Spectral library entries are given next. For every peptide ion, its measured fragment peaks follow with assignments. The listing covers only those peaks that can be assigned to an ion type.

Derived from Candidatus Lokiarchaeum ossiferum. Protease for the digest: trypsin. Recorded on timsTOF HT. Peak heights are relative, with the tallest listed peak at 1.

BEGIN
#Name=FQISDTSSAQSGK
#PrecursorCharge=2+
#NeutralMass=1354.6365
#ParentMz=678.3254
M/Z	Intensity	ion
259.105	0.07	b2-NH3
276.131	0.27	b2
291.165	0.05	y3
389.216	0.21	b3
391.147	0.05	int. SDTS
476.246	0.13	b4
490.263	0.03	y5
577.287	0.04	y6
596.282	0.08	y12-NH3²⁺
664.335	0.07	y7
669.810	0.08	p-NH3²⁺
765.372	0.11	y8
880.401	0.13	y9
919.405	0.02	b9-H2O
950.420	0.04	y10-NH3
967.424	0.67	y10
1080.518	1.00	y11
1191.543	0.04	b12-H2O
END
Chance of being right: 0.99

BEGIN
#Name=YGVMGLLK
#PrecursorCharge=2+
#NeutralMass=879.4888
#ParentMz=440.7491
M/Z	Intensity	ion
260.196	0.05	y2
288.139	0.04	int. GVM
302.151	0.05	b3-H2O
320.156	0.02	b3
373.284	0.05	y3
401.218	0.06	int. VMGL
412.287	0.04	y4-H2O
415.235	0.01	int. MGLL
430.299	0.07	y4
561.342	0.40	y5
660.407	0.25	y6
717.432	1.00	y7
END
Chance of being right: 0.99

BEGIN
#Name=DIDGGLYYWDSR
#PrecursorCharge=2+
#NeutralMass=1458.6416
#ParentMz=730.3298
M/Z	Intensity	ion
201.122	0.17	a2
359.167	0.05	y3-H2O
377.174	0.16	y3
440.178	0.06	b5-H2O
458.196	0.18	b5
521.246	0.05	y8-H2O²⁺
543.281	0.05	a6
553.259	0.04	b6-H2O
563.253	0.41	y4
571.269	0.17	b6
616.270	0.05	y10²⁺
721.319	0.09	p-H2O²⁺
726.318	0.71	y5
734.340	0.06	b7
889.387	1.00	y6
1002.471	0.05	y7
1059.488	0.21	y8
1116.511	0.33	y9
1214.512	0.04	y10-NH3
1231.539	0.59	y10
END
Chance of being right: 0.99

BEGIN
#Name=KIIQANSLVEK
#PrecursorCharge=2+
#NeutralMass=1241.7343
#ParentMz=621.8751
M/Z	Intensity	ion
242.184	0.04	b2
327.274	0.05	a3
337.256	0.07	b3-H2O
338.241	0.09	b3-NH3
455.334	0.05	a4
483.327	0.05	b4
501.280	0.10	y9²⁺
575.345	0.16	y5
613.360	0.07	p-NH3²⁺
737.435	0.08	b7-H2O
760.419	0.22	y7
868.519	0.10	b8
870.471	0.11	y8-H2O
888.480	0.34	y8
950.577	0.06	b9-NH3
967.597	0.09	b9
983.544	0.19	y9-H2O
1001.563	1.00	y9
1096.642	0.11	b10
1097.622	0.05	y10-NH3
1097.640	0.15	b10 13C
1114.637	0.13	y10
1115.648	0.17	y10 13C
END
Chance of being right: 0.99